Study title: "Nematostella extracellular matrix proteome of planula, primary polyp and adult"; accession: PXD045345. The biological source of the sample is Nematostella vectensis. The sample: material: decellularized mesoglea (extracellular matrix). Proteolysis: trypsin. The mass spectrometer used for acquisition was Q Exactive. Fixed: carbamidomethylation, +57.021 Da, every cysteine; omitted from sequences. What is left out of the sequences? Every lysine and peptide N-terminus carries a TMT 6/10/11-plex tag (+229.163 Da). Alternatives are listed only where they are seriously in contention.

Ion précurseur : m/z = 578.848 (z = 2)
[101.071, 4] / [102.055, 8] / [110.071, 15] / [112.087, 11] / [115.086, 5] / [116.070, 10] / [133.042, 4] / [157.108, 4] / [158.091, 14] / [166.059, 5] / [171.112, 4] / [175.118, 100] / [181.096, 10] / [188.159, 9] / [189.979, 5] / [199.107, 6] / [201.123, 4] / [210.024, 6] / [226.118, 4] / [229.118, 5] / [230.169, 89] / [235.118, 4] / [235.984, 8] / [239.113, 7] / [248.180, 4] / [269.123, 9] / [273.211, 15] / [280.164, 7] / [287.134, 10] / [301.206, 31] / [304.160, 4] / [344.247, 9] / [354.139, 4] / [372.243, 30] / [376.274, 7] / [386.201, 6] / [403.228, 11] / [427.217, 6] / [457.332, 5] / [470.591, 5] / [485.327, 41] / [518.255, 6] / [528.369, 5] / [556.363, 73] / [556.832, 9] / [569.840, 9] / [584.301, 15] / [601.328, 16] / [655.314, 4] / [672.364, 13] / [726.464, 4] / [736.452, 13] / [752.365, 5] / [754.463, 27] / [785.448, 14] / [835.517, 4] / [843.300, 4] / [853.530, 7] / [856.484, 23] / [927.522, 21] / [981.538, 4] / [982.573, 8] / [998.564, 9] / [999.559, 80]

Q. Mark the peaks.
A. 175.12 y1+; 304.16 y2+; 403.23 y3+; 601.33 y5+; 672.36 y6+; 785.45 y7+; 856.48 y8+; 301.21 b1+; 372.24 b2+; 485.33 b3+; 556.36 b4+; 754.46 b6+; 853.53 b7+; 982.57 b8+; 157.11 y1-H2O+; 158.09 y1-NH3+; 287.13 y2-NH3+; 386.20 y3-NH3+; 584.30 y5-NH3+; 736.45 b6-H2O+; 835.52 b7-H2O+; 273.21 a1+; 344.25 a2+; 457.33 a3+; 528.37 a4+; 726.46 a6+; 569.84 precursor-H2O++; 171.11 internal PT-CO; 181.10 internal PT-H2O; 199.11 internal PT; 201.12 internal TV; 229.12 internal VE; 427.22 internal PTVE; 102.06 Imm-E; 112.09 Imm-R-NH3; 230.17 whole tag

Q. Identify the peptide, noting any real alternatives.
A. AALAPTVER (confidence 99%)

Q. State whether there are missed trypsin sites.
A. The peptide contains none.

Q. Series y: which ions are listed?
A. y1, y2, y3, y5, y6, y7 and y8.

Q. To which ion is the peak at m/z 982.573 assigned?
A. m/z 982.573 corresponds to b8+, i.e. the first 8 residues (AALAPTVE), charge 1+.

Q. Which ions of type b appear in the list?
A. b1, b2, b3, b4, b6, b7 and b8.